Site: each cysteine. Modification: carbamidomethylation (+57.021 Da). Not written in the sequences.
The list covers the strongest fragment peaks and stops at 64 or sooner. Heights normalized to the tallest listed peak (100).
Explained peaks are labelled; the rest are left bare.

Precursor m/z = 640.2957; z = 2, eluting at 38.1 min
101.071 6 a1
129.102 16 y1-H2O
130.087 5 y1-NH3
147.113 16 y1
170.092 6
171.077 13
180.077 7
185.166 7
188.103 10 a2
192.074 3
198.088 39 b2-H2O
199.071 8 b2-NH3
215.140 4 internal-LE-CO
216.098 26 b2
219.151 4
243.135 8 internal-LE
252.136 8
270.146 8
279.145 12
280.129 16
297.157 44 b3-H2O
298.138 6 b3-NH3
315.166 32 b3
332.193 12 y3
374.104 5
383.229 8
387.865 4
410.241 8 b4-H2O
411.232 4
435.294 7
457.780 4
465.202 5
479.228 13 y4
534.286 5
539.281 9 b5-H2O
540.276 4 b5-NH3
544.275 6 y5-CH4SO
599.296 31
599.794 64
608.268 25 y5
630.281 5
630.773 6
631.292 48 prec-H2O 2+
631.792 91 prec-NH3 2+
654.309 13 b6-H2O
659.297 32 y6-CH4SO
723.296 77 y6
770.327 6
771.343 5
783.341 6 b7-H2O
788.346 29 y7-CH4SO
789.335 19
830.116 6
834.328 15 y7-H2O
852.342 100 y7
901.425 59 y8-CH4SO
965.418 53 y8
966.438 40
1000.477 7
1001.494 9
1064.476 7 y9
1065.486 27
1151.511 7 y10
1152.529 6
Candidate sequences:
1. QSVLEDEM(ox)NAK (confidence 99%)
Explained intensity: 70% | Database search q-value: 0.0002 | Protein: Dynein heavy chain at 16F (Dhc16F, Q9VWZ3) | Species: Drosophila melanogaster | Measured neutral mass: 1278.577 Da

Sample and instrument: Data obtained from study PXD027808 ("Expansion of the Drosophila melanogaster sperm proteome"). Organism of origin: Drosophila melanogaster. Sample conditions: strain: w1118; material: sperm from seminal vesicles; time: 7 days old; medium: cornmeal medium. Protease for the digest: trypsin. Note that the instrument was Q Exactive.